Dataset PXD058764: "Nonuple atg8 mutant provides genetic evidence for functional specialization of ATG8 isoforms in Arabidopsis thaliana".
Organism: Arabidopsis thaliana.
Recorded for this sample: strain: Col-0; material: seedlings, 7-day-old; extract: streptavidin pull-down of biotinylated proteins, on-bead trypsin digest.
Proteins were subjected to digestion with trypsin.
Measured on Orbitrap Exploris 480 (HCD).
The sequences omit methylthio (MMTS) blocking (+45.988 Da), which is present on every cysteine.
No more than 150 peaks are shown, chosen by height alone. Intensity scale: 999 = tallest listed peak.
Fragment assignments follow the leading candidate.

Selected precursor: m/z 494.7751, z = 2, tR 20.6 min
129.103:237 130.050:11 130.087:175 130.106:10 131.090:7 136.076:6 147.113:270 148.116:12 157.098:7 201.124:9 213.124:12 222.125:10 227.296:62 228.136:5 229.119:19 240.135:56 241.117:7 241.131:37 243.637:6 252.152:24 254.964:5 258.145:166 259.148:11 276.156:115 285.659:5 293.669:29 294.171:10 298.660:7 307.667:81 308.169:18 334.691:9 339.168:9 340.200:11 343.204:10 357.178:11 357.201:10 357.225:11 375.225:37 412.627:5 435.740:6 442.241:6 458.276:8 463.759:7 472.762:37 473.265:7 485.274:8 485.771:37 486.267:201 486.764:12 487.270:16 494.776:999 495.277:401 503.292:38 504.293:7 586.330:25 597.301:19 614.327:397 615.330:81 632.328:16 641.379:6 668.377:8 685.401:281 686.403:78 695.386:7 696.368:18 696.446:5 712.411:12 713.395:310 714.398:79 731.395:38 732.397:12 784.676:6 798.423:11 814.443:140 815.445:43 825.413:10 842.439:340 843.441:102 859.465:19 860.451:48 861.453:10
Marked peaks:
parent++ 494.776
parent++ M+1 495.277
b5+ 614.327
b7+ 842.439
b6+ 713.395
a6+ 685.401
y1+ 147.113
y1-H2O+ 129.103
b4+ 486.267
y1-NH3+ 130.087
y2-H2O+ 258.145
a7+ 814.443
y2+ 276.156
b7+ M+1 843.441
b5+ M+1 615.330
b5++ 307.667
b6+ M+1 714.398
a6+ M+1 686.403
a7+ M+1 815.445
y6+ 731.395
y3+ 375.225
b2-NH3+ 241.131
parent-H2O++ 485.771
a5+ 586.330
b5-NH3+ 597.301
int. VE 229.119
b5++ M+1 308.169
b6-NH3+ 696.368
b4+ M+1 487.270
y5+ 632.328
y1+ M+1 148.116
y6+ M+1 732.397
y2-H2O+ M+1 259.148
b3-NH3+ 340.200
b3+ 357.225
int. VEQ 357.178
b7-NH3+ 825.413
y1-H2O+ M+1 130.106
b6++ 357.201
int. VE-CO 201.124
int. VEQ-H2O 339.168
y4-H2O+ 485.274
a4+ 458.276
b5-H2O++ 298.660
b6-H2O+ 695.386
y1-NH3+ M+1 131.090
b4++ 243.637
y7-NH3++ 435.740
int. QV 228.136
Putative IDs:
* TRVEQVEK (prob. 99%)
PTMs: none
Mass error: +0.7 ppm
Matched intensity: 91%
Cleavages seen: 6 of 7
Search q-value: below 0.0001
Precursor neutral mass: 987.536 Da
Residues the ladder does not order: T1-R2